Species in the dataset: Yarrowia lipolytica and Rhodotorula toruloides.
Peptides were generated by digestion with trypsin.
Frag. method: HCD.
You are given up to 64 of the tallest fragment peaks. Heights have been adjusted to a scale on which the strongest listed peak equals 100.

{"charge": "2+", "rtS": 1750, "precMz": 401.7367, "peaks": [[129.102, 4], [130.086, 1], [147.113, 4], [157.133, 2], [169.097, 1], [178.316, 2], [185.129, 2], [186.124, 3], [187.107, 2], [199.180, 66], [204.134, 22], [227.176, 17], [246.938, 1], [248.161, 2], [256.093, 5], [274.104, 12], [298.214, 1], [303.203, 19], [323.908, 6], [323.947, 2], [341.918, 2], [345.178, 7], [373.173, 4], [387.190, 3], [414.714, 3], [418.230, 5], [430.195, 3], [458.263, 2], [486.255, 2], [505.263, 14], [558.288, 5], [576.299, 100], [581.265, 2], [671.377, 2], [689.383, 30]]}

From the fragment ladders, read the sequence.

Neutral mass 801.459 Da (precursor m/z 401.7367, 2+).

Here is the y series, read from the C-terminus and starting from water plus a proton (19.018):
y1 147.113: +128.095 = K
y2 204.134: +57.021 = G
y3 303.203: +99.069 = V
y4 418.230: +115.027 = D
y5 505.263: +87.033 = S
y6 576.299: +71.036 = A
y7 689.383: +113.084 = L/I
Intact peptide (MH+) less the final y ion: 113.08 = L/I

b series from the N-terminal end, starting value H+ (1.007):
b2 227.176: +226.169 = possibly L/I + L/I
b3 298.214: +71.038 = A

It matches LLASDVGK, which is 801.460 Da by calculation. The steps do not tell L from I, so the letters chosen there are not shown by the ladders.

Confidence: 0.99
Fragment assignments:
y1: 147.113
y2: 204.134
y3: 303.203
y4: 418.230
y5: 505.263
y6: 576.299
y7: 689.383
b2: 227.176
b3: 298.214
y1-18: 129.102
y1-17: 130.086
y2-18: 186.124
y2-17: 187.107
y6-18: 558.288
y7-18: 671.377
a2: 199.180
internal LA-28: 157.133
internal LA: 185.129
internal ASD-18: 256.093
internal ASD: 274.104
internal ASDV: 373.173
internal LASD: 387.190